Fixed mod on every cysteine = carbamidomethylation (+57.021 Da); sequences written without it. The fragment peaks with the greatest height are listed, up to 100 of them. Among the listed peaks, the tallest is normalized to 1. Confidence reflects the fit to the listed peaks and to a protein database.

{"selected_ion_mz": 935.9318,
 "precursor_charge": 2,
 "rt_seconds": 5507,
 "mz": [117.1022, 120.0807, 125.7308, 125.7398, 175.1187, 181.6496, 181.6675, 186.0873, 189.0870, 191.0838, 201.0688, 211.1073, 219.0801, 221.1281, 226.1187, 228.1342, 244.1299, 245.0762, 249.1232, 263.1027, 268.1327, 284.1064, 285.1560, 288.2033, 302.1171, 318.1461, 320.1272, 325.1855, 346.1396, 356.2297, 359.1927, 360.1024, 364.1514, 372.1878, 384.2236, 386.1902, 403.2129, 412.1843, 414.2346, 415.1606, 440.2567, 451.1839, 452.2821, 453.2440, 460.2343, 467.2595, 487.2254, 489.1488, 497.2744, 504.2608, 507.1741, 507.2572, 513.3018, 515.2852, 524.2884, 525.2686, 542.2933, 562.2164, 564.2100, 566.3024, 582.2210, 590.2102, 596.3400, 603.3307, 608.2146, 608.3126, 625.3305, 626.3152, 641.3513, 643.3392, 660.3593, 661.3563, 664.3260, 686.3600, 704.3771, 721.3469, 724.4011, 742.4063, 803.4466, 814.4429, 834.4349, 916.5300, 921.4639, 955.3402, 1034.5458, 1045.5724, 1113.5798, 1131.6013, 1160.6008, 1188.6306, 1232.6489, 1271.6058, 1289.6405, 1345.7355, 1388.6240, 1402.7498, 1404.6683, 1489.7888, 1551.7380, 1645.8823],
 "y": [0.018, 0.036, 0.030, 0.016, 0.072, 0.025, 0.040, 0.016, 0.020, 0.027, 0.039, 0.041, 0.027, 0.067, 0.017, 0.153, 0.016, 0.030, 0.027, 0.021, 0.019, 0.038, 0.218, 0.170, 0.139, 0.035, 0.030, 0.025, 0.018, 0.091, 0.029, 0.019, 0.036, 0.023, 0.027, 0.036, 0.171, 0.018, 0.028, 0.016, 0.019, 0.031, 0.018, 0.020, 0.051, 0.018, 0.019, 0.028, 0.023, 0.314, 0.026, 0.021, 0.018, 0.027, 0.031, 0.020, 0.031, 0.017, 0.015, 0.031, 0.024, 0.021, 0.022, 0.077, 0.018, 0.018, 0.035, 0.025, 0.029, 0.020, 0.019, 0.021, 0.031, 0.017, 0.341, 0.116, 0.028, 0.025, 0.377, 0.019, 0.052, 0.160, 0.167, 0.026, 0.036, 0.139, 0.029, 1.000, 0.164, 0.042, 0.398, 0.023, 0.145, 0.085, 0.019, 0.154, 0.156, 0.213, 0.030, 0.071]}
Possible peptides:
1. MSTFDEDEIVTVTPMR: 0.99
PTMs: none
Elemental formula: C79H127N19O29S2
Monoisotopic mass: 1869.8489 Da
Precursor mass error: +0.1 ppm
Share of listed intensity explained: 38%
Backbone bonds with an ion: 13 of 15
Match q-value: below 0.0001
Protein: Probable succinate dehydrogenase [iron-sulfur subunit] (Succinic dehydrogenase) (Rv0247c, O53669)
Protein positions: 77-92
Species: Mycobacterium tuberculosis
Order not shown by the fragments: M1-S2, P14-M15
What each peak is:
803.4466 → y7
704.3771 → y6
504.2608 → y4
403.2129 → y3
1160.6008 → y10
916.5300 → y8
1404.6683 → y12
1289.6405 → y11
302.1171 → b3-H2O
1045.5724 → y9
603.3307 → y5
175.1187 → y1
201.0688 → b2-H2O
120.0807 → F immonium
364.1514 → internal-TFD
386.1902 → y3-NH3
451.1839 → internal-STFD
1551.7380 → y13
320.1272 → b3
489.1488 → internal-DEDE
219.0801 → b2
191.0838 → a2
955.3402 → b8
507.1741 → internal-FDED
582.2210 → b5
360.1024 → internal-DED
346.1396 → internal-TFD-H2O
686.3600 → y6-H2O
564.2100 → b5-H2O

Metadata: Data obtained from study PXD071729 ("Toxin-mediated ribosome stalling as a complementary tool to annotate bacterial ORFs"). The sample originates from Mycobacterium tuberculosis H37Rv. The digesting enzyme was trypsin. MS instrument: Orbitrap Eclipse.